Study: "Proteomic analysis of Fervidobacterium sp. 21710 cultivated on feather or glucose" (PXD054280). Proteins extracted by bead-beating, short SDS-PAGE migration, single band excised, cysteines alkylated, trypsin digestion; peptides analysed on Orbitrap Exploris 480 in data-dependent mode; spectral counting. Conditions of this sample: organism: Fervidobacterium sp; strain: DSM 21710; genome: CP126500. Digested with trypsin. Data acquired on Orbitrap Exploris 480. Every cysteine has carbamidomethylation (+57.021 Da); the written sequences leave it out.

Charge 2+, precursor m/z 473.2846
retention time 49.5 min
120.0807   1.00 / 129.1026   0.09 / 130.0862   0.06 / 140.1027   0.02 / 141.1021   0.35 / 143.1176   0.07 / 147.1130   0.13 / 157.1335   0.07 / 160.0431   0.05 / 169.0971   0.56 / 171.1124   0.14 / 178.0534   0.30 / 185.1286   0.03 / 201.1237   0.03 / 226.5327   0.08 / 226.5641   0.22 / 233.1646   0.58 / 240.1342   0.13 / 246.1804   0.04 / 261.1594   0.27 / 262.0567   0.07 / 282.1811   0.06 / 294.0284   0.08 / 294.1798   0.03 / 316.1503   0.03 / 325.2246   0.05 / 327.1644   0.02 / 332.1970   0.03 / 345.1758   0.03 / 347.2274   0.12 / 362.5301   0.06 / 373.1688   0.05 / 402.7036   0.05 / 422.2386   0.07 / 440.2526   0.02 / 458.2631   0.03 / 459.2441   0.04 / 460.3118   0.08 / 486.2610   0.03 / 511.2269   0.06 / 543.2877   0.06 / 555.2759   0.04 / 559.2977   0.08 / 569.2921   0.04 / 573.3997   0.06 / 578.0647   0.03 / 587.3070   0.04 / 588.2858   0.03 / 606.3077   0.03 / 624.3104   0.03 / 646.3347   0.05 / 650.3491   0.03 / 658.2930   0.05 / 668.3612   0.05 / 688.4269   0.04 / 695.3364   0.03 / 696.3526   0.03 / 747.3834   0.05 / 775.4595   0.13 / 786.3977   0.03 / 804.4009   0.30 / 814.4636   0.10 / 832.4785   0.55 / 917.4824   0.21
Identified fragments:
ion	m/z
y8	832.4785
b2	171.1124
b3-18	240.1342
y1	147.1130
y7	775.4595
y3	347.2274
y8-18	814.4636
y1-18	129.1026
y4	460.3118
a2	143.1176
y5	573.3997
y1-17	130.0862
b4	373.1688
y2	246.1804
y6	688.4269
a4	345.1758
b5	486.2610
SDI internal	316.1503
a5	458.2631
Likeliest peptide: IGSDILTVK (confidence 99%)
Mods: none
Chemical formula: C42H76N10O14
Matched intensity: 26%
Cleavages seen: 8 of 8
Order not shown by the fragments: none